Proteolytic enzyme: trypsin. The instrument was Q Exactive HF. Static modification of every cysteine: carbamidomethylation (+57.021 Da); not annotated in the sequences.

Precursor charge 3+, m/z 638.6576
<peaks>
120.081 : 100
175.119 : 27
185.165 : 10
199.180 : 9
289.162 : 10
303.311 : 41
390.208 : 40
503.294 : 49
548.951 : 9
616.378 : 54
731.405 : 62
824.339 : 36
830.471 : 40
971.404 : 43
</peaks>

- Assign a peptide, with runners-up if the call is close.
  NPPAGEEEFLVDLITNR
Estimated probability: 99%

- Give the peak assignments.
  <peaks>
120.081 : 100 imm F
175.119 : 27 y1
185.165 : 10 unassigned
199.180 : 9 unassigned
289.162 : 10 y2
303.311 : 41 unassigned
390.208 : 40 y3
503.294 : 49 y4
548.951 : 9 unassigned
616.378 : 54 y5
731.405 : 62 y6
824.339 : 36 b8
830.471 : 40 y7
971.404 : 43 b9
</peaks>

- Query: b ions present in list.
  b8 and b9.

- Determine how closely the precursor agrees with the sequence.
  Referenced to the computed m/z of 638.6583, the error is -1.1 ppm.

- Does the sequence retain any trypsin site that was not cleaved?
  No missed sites.